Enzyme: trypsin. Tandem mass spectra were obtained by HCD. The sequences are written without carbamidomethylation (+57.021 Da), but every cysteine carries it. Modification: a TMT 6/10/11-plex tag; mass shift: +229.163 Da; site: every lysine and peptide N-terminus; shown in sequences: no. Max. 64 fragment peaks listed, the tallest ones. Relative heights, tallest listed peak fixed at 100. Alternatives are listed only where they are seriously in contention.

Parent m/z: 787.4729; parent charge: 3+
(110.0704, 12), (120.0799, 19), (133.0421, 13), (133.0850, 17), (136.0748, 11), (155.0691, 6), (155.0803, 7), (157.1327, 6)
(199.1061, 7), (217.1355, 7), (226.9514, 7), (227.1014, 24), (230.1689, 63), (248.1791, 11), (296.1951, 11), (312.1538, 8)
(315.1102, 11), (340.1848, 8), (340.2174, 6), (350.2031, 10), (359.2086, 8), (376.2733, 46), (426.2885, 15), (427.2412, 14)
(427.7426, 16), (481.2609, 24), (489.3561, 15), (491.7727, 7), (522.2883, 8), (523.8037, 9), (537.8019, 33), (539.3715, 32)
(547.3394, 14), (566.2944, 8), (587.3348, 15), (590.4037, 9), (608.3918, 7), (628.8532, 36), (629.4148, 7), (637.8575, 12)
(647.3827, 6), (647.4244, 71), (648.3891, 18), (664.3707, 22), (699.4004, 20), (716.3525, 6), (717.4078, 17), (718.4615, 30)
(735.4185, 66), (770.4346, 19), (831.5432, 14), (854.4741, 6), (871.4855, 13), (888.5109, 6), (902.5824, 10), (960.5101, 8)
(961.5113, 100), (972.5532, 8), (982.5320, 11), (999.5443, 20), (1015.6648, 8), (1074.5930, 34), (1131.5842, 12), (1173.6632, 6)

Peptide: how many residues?
Residues: 19.

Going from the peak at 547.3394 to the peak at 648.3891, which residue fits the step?
The gap is 101.0497, which matches threonine (T), residue mass 101.0477.

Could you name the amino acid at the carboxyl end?
That is lysine (K).

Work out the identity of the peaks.
m/z 120.0799: imm(F)
m/z 199.1061: PE-CO internal
m/z 227.1014: PE internal
m/z 230.1689: tag ion
m/z 340.1848: PEI internal
m/z 376.2733: y_1
m/z 489.3561: y_2
m/z 547.3394: b_3
m/z 590.4037: y_3
m/z 629.4148: y_4-H2O
m/z 647.4244: y_4
m/z 648.3891: b_4
m/z 717.4078: b_5-H2O
m/z 718.4615: y_5
m/z 735.4185: b_5
m/z 831.5432: y_6
m/z 902.5824: y_7
m/z 961.5113: b_7
m/z 1015.6648: y_8
m/z 1074.5930: b_8
m/z 1173.6632: b_9

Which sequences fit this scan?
{"AFVTSPEIVTALAIAGTLK": "99%"}

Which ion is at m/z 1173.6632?
The ion b_9 gives the peak at m/z 1173.6632; it corresponds to the first 9 residues (AFVTSPEIV), charge 1+.

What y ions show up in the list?
y1, y2, y3, y4, y5, y6, y7 and y8.

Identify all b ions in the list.
b3, b4, b5, b7, b8 and b9.